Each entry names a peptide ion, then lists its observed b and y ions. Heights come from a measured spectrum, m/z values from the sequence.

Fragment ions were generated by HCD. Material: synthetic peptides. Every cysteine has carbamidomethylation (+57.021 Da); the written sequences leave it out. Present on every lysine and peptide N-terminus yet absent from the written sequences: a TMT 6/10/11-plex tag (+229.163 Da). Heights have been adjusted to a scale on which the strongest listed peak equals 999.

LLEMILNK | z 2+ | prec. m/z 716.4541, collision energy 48
343.254;799 (b1)
376.276;260 (y1)
456.338;390 (b2)
490.319;260 (y2)
585.381;999 (b3)
603.403;220 (y3)
716.421;500 (b4)
829.505;150 (b5)
847.527;60 (y5)
942.590;40 (b6)
976.570;20 (y6)
1056.632;10 (b7)
1089.654;20 (y7)

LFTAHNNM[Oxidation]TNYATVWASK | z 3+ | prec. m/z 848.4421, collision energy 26
343.254;60 (b1)
376.276;160 (y1)
457.258;60 (b6++)
463.308;370 (y2)
514.280;70 (b7++)
534.345;430 (y3)
587.797;80 (b8++)
591.370;50 (b3)
638.321;90 (b9++)
662.407;60 (b4)
695.343;260 (b10++)
720.424;999 (y4)
776.874;470 (b11++)
799.466;70 (b5)
812.393;470 (b12++)
819.493;270 (y5)
862.917;310 (b13++)
912.451;210 (b14++)
920.540;350 (y6)
991.577;150 (y7)
1005.491;90 (b15++)
1041.009;90 (b16++)
1154.641;60 (y8)

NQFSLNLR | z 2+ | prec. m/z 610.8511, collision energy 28
175.119;999 (y1)
288.203;150 (y2)
344.213;390 (b1)
402.246;70 (y3)
472.272;360 (b2)
515.330;60 (y4)
619.340;410 (b3)
706.372;519 (b4)
749.430;310 (y6)
819.456;380 (b5)
877.489;290 (y7)
933.499;599 (b6)
1046.583;509 (b7)

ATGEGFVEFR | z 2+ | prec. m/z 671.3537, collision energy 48
175.119;979 (y1)
301.207;470 (b1)
322.187;999 (y2)
402.255;200 (b2)
451.230;60 (y3)
459.276;210 (b3)
550.298;30 (y4)
588.319;340 (b4)
645.341;779 (b5)
697.367;20 (y5)
754.388;120 (y6)
792.409;280 (b6)
891.477;40 (b7)
940.452;30 (y8)
1020.520;10 (b8)
1041.500;30 (y9)

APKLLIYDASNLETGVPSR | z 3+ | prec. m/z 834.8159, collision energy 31
175.119;100 (y1)
301.207;300 (b1)
359.204;350 (y3)
434.805;200 (b4++)
491.347;649 (b5++)
515.294;100 (y5)
547.889;749 (b6++)
616.341;300 (y6)
629.420;300 (b7++)
686.934;999 (b8++)
722.452;300 (b9++)
745.384;250 (y7)
765.968;200 (b10++)
822.990;300 (b11++)
858.468;100 (y8)
879.532;250 (b12++)
944.053;300 (b13++)
972.511;150 (y9)
994.577;100 (b14++)
1023.088;150 (b15++)
1059.543;250 (y10)
1072.622;300 (b16++)
1094.770;50 (b6)
1101.620;450 (y18++)
1130.580;450 (y11)
1164.664;100 (b18++)
1245.607;250 (y12)
1408.670;300 (y13)
1521.754;150 (y14)

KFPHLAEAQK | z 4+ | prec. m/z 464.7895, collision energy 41
294.218;180 (b1++)
323.541;150 (b4+++)
361.236;10 (b5+++)
367.752;999 (b2++)
376.276;360 (y1)
384.915;10 (b6+++)
416.278;200 (b3++)
484.808;909 (b4++)
504.334;160 (y2)
541.350;90 (b5++)
575.371;180 (y3)
576.868;40 (b6++)
587.428;50 (b1)
641.390;30 (b7++)
704.414;90 (y4)
734.497;50 (b2)
775.451;60 (y5)

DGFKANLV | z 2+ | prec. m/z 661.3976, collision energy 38
231.170;40 (y2)
345.197;290 (b1)
402.219;60 (b2)
453.776;150 (b4++)
489.303;200 (y7++)
546.316;999 (b6++)
549.287;190 (b3)
602.858;410 (b7++)
906.545;30 (b4)
920.577;30 (y6)
977.598;200 (y7)

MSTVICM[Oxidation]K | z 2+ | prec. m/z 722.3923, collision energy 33
361.211;460 (b1)
376.276;360 (y1)
448.243;280 (b2)
549.290;300 (b3)
648.359;999 (b4)
683.342;170 (y3)
761.443;480 (b5)
796.426;150 (y4)
921.474;150 (b6)
996.542;40 (y6)
1083.574;100 (y7)

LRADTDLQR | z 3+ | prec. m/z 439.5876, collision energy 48
175.119;999 (y1)
250.181;250 (b2++)
285.700;30 (b3++)
303.178;190 (y2)
343.213;519 (b4++)
343.254;350 (b1)
393.737;80 (b5++)
416.262;609 (y3)
451.251;450 (b6++)
499.355;30 (b2)
531.289;150 (y4)
570.393;10 (b3)
632.336;140 (y5)
685.419;40 (b4)
747.363;130 (y6)
818.400;40 (y7)
901.494;30 (b6)